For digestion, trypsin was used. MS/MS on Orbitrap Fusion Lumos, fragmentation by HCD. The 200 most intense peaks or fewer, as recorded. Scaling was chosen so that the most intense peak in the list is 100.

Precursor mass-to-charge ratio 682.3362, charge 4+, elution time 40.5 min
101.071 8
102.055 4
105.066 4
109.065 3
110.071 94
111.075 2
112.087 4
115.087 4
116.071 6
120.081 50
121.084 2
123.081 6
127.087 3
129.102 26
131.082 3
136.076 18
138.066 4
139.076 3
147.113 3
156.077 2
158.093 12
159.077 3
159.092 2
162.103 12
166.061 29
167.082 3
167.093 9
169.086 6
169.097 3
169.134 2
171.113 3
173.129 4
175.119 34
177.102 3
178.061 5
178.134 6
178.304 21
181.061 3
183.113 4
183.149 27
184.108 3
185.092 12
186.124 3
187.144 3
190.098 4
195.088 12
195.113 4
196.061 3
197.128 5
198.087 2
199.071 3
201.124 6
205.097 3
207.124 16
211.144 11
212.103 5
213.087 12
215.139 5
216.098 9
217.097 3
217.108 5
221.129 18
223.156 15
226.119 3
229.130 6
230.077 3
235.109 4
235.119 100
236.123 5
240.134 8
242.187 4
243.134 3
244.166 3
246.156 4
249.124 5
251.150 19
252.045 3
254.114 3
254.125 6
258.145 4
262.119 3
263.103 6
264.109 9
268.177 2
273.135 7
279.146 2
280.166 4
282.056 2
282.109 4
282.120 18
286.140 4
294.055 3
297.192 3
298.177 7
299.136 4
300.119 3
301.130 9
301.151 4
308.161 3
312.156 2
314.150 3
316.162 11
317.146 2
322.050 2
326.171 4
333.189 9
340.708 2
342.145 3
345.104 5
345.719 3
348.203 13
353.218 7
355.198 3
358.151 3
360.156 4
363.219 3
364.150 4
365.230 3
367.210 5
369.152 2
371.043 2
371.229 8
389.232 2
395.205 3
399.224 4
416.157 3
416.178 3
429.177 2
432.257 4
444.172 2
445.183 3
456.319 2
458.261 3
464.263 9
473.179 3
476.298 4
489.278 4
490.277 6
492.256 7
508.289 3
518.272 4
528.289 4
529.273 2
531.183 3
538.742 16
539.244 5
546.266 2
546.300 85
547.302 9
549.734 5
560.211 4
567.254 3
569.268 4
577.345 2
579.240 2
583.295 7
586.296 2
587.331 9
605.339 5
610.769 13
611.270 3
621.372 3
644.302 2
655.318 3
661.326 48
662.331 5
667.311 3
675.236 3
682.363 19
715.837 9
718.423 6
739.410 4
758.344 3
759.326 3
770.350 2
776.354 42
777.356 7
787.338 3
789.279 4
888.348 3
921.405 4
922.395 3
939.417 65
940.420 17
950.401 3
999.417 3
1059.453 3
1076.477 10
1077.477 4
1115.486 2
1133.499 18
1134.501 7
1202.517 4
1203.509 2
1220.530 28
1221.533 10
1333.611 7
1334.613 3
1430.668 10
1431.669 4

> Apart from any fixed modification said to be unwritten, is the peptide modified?
The answer is no.

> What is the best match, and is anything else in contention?
1) PHLKELSQTFDPLSGHYDDGGVSAR (prob. 99%)

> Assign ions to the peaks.
m/z 101.071: Q immonium
m/z 102.055: E immonium
m/z 110.071: H immonium
m/z 111.075: H immonium+i
m/z 112.087: R-NH3 immonium
m/z 120.081: F immonium
m/z 121.084: F immonium+i
m/z 131.082: int(SA-CO)
m/z 136.076: Y immonium
m/z 158.093: y1-NH3
m/z 159.077: int(SA)
m/z 167.093: int(GH-CO)
m/z 173.129: int(LS-CO)
m/z 175.119: y1
m/z 183.113: int(LS-H2O)
m/z 183.149: int(PL-CO)
m/z 185.092: int(DP-CO)
m/z 195.088: int(GH)
m/z 198.087: int(SQ-H2O)
m/z 201.124: int(LS)
m/z 207.124: a2
m/z 211.144: int(PL)
m/z 213.087: int(DP)
m/z 215.139: int(EL-CO)
m/z 216.098: int(SQ)
m/z 217.108: b2-H2O
m/z 221.129: int(TF-CO)
m/z 223.156: int(HL-CO)
m/z 229.130: y2-NH3
m/z 230.077: int(DGG)
m/z 235.109: int(FD-CO)
m/z 235.119: b2
m/z 236.123: b2+i
m/z 240.134: int(KE-H2O)
m/z 242.187: int(LK)
m/z 243.134: int(EL)
m/z 246.156: y2
m/z 249.124: int(TF)
m/z 251.150: int(HL)
m/z 258.145: int(KE)
m/z 263.103: int(FD)
m/z 264.109: int(SGH-H2O)
m/z 273.135: int(HY-CO)
m/z 280.166: int(PLS-H2O)
m/z 282.120: int(SGH)
m/z 298.177: int(PLS)
m/z 299.136: int(SQT-H2O)
m/z 301.130: int(HY)
m/z 301.151: int(GGVS)
m/z 316.162: y3-NH3
m/z 317.146: int(SQT)
m/z 326.171: int(DPL)
m/z 333.189: y3
m/z 345.104: int(DDGG)
m/z 348.203: b3
m/z 353.218: int(LKE-H2O)
m/z 355.198: int(PLSG)
m/z 358.151: int(GHY)
m/z 360.156: int(FDP)
m/z 364.150: int(TFD)
m/z 371.229: int(LKE)
m/z 395.205: int(LSGH)
m/z 416.157: int(HYD)
m/z 432.257: y4
m/z 445.183: int(SGHY)
m/z 458.261: b8-H2O(2+)
m/z 473.179: int(GHYD)
m/z 476.298: b4
m/z 489.278: y5
m/z 492.256: int(PLSGH)
m/z 508.289: int(HLKE)
m/z 528.289: y6-H2O
m/z 529.273: y6-NH3
m/z 531.183: int(HYDD)
m/z 538.742: y10(2+)
m/z 539.244: y10(2+)+i
m/z 546.300: y6
m/z 547.302: y6+i
m/z 567.254: y11(2+)
m/z 577.345: a5
m/z 587.331: b5-H2O
m/z 605.339: b5
m/z 610.769: y12(2+)
m/z 611.270: y12(2+)+i
m/z 644.302: y7-NH3
m/z 655.318: int(PLSGHY)
m/z 661.326: y7
m/z 662.331: y7+i
m/z 667.311: y13(2+)
m/z 715.837: y14(2+)
m/z 718.423: b6
m/z 758.344: y8-H2O
m/z 759.326: y8-NH3
m/z 776.354: y8
m/z 777.356: y8+i
m/z 921.405: y9-H2O
m/z 922.395: y9-NH3
m/z 939.417: y9
m/z 940.420: y9+i
m/z 1059.453: y10-NH3
m/z 1076.477: y10
m/z 1077.477: y10+i
m/z 1115.486: y11-H2O
m/z 1133.499: y11
m/z 1134.501: y11+i
m/z 1202.517: y12-H2O
m/z 1220.530: y12
m/z 1221.533: y12+i
m/z 1333.611: y13
m/z 1334.613: y13+i
m/z 1430.668: y14
m/z 1431.669: y14+i